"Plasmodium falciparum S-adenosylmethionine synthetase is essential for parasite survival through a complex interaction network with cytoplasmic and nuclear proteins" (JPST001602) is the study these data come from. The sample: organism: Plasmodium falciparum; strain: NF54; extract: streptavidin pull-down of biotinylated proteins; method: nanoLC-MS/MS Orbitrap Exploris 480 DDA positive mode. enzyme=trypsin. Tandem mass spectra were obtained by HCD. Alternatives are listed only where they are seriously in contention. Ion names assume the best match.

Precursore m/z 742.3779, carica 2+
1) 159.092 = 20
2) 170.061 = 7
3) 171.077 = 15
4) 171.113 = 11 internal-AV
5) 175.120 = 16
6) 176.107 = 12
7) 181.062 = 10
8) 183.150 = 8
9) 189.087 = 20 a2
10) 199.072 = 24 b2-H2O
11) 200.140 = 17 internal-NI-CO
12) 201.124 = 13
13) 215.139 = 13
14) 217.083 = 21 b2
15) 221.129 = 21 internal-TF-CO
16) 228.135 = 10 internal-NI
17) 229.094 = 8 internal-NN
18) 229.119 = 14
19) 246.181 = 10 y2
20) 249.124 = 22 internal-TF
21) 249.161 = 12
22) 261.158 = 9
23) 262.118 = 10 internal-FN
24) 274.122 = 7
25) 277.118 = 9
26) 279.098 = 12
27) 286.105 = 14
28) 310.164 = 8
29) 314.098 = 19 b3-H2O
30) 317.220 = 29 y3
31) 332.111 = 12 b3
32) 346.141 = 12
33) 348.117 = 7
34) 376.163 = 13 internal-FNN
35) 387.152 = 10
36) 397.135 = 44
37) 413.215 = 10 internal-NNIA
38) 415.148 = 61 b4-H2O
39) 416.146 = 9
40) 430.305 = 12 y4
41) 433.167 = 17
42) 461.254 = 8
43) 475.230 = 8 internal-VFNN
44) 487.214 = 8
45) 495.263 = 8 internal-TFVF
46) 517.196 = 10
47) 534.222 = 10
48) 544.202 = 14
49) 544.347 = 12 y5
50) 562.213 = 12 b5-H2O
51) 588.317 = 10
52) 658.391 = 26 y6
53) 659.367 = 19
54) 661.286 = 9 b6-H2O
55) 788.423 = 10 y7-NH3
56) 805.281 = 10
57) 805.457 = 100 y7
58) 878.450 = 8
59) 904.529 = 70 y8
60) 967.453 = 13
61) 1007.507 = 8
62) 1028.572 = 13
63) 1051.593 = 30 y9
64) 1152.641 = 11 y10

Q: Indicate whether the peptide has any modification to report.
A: None.

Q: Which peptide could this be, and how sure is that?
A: ESDTFVFNNIAVK - very strong, 99%

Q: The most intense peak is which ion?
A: The m/z 805.457 peak is y7, meaning the last 7 residues (FNNIAVK), charge 1+.

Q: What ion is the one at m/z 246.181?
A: The peak at m/z 246.181 comes from y2, that is, the last 2 residues (VK), charge 1+.